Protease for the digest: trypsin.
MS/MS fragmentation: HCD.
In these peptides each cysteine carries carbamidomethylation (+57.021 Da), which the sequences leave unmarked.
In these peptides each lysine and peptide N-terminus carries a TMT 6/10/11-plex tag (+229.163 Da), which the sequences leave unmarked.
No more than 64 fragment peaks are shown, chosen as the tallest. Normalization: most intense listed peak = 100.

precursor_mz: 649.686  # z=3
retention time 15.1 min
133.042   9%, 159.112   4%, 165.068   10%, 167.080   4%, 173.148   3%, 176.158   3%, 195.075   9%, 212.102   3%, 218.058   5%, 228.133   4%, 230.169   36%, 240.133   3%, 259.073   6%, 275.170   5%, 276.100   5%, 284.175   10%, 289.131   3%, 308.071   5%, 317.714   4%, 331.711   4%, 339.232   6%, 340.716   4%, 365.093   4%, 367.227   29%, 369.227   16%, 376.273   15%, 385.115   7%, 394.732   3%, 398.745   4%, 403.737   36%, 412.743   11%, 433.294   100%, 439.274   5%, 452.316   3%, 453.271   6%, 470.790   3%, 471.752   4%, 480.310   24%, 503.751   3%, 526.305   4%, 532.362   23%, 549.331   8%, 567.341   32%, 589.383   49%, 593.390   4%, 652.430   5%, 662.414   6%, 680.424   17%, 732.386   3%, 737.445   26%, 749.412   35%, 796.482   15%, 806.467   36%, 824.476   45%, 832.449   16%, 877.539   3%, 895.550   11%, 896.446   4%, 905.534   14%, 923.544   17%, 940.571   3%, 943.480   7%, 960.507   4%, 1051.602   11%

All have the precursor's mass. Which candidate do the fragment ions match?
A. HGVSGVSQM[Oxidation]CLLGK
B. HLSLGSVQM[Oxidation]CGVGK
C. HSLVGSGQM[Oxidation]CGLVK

The answer is B. How many b and y ions match? 3 for A, 19 for B and 4 for C.

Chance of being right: 0.99
Fragment assignments: 433.294 -> y(2) | 589.383 -> y(4) | 824.476 -> b(6) | 806.467 -> b(6)-H2O | 403.737 -> b(6)-H2O^2+ | 230.169 -> whole tag | 749.412 -> y(5) | 567.341 -> b(3) | 367.227 -> b(1) | 737.445 -> b(5) | 480.310 -> b(2) | 532.362 -> y(3) | 923.544 -> b(7) | 680.424 -> b(4) | 832.449 -> y(6)-CH4SO | 369.227 -> b(5)^2+ | 376.273 -> y(1) | 796.482 -> a(6) | 905.534 -> b(7)-H2O | 412.743 -> b(6)^2+ | 895.550 -> a(7) | 1051.602 -> b(8) | 284.175 -> b(3)^2+ | 133.042 -> C(cam) immonium | 549.331 -> b(3)-H2O | 662.414 -> b(4)-H2O | 453.271 -> b(7)-H2O^2+ | 339.232 -> a(1) | 652.430 -> a(4) | 275.170 -> b(3)-H2O^2+ | 308.071 -> int(M[Oxidation]C) | 218.058 -> int(CG) | 276.100 -> int(QM[Oxidation]) | 331.711 -> b(4)-H2O^2+ | 896.446 -> y(6) | 365.093 -> int(M[Oxidation]CG) | 526.305 -> b(8)^2+ | 960.507 -> y(7)-CH4SO | 228.133 -> int(VQ) | 340.716 -> b(4)^2+ | 452.316 -> a(2) | 732.386 -> y(5)-NH3